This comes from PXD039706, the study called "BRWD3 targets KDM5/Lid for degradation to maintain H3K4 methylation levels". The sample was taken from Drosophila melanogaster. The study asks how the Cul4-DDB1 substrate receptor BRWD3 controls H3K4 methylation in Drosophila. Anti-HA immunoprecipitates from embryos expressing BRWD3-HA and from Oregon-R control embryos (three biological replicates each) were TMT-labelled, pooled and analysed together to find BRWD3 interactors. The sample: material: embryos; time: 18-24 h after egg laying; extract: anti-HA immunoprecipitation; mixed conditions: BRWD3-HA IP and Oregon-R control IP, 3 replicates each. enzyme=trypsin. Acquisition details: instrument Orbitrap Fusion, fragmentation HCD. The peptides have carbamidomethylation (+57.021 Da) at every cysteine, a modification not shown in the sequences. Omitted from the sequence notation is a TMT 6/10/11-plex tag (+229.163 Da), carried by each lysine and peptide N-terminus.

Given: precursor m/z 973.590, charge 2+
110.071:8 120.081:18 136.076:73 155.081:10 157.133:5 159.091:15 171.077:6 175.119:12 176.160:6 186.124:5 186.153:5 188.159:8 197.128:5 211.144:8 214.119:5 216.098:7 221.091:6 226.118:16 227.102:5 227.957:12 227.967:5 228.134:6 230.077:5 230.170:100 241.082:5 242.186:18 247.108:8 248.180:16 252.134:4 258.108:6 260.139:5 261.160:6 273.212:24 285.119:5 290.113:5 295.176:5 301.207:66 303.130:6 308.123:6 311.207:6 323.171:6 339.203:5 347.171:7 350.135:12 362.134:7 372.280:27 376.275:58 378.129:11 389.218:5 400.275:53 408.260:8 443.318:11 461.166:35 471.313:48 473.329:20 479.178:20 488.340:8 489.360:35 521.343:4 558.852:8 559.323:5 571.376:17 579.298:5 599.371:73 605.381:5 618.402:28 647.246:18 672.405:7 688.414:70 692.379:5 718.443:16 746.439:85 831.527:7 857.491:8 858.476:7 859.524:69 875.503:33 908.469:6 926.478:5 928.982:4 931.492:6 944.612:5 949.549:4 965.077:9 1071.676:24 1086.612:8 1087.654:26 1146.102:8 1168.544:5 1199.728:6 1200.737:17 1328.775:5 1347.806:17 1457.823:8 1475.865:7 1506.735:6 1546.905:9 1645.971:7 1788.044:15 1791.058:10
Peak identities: 376.275 (y1 +K) | 489.360 (y2 +L) | 618.402 (y3 +E) | 875.503 (y5 +QE) | 1087.654 (y7 +LV) | 1200.737 (y8 +L) | 1347.806 (y9 +F) | 1475.865 (y10 +Q) | 1546.905 (y11 +A) | 1645.971 (y12 +V) | 301.207 (b1 +A) | 400.275 (b2 +V) | 471.313 (b3 +A) | 599.371 (b4 +Q) | 746.439 (b5 +F) | 859.524 (b6 +L) | 1071.676 (b8 +LV) | 1199.728 (b9 +Q) | 1328.775 (b10 +E) | 1457.823 (b11 +E) | 857.491 (y5-18) | 858.476 (y5-17) | 273.212 (a1) | 372.280 (a2) | 443.318 (a3) | 571.376 (a4) | 718.443 (a5) | 831.527 (a6) | 965.077 (precursor-17^2) | 228.134 (internal VQ) | 258.108 (internal QE) | 261.160 (internal FL) | 347.171 (internal AQF) | 389.218 (internal QFL) | 120.081 (imm. F) | 230.170 (tag ion)
Best match: AVAQFLLVQEELK (confidence 99%)
Modified residues: only the fixed ones; Chemical formula: C85[13C]8H154N18[15N]2O24; Calculated monoisotopic mass: 1945.1654 Da; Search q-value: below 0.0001; Neutral mass: 1945.165 Da; Order not shown by the fragments: L7-V8